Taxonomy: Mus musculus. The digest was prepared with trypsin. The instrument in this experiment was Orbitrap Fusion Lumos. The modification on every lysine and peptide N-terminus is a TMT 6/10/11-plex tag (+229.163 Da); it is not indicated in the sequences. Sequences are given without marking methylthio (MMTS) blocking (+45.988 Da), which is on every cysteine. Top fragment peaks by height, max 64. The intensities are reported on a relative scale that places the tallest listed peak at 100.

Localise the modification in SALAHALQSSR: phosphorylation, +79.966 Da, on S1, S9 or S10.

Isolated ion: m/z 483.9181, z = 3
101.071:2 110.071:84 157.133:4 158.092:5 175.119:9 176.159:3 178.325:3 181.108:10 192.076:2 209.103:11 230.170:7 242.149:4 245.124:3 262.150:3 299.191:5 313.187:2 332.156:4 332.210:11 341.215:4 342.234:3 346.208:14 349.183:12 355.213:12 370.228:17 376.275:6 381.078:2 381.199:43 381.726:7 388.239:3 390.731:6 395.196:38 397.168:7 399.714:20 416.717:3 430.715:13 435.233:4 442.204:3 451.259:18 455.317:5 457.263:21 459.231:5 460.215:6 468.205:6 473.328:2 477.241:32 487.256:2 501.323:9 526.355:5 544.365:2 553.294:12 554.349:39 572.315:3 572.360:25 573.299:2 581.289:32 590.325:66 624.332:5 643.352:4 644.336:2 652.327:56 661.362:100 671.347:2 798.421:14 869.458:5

The location is S1: S(ph)ALAHALQSSR. The evidence from y5+ at 590.325, b4+ at 652.327 and y6+ at 661.362 fits S1 and not S9. The fragment evidence, y5+ at 590.325, b4+ at 652.327 and y6+ at 661.362, agrees with S1 but not with S10.

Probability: 99%
Identified fragments: [(661.362, "y6+"), (110.071, "imm. H"), (590.325, "y5+"), (652.327, "b4+"), (554.349, "b4-H3PO4+"), (395.196, "b5++"), (477.241, "y4+"), (581.289, "b3+"), (399.714, "y7++"), (451.259, "p-H3PO4+++"), (370.228, "b2-H3PO4+"), (346.208, "b5-H3PO4++"), (798.421, "y7+"), (430.715, "b6++"), (553.294, "a3+"), (349.183, "y3+"), (209.103, "int AH"), (181.108, "int AH-CO"), (175.119, "y1+"), (230.170, "whole tag"), (397.168, "b1+"), (381.726, "b6-H3PO4++"), (468.205, "b2+"), (460.215, "y4-NH3+"), (158.092, "y1-NH3+"), (869.458, "y8+"), (624.332, "a4+"), (459.231, "y4-H2O+"), (435.233, "y8++"), (332.156, "y3-NH3+"), (242.149, "int LQ"), (643.352, "y6-H2O+"), (245.124, "y2-NH3+"), (572.315, "y5-H2O+"), (262.150, "y2+"), (487.256, "b7++"), (313.187, "int ALQ"), (644.336, "y6-NH3+"), (573.299, "y5-NH3+"), (101.071, "imm. Q")]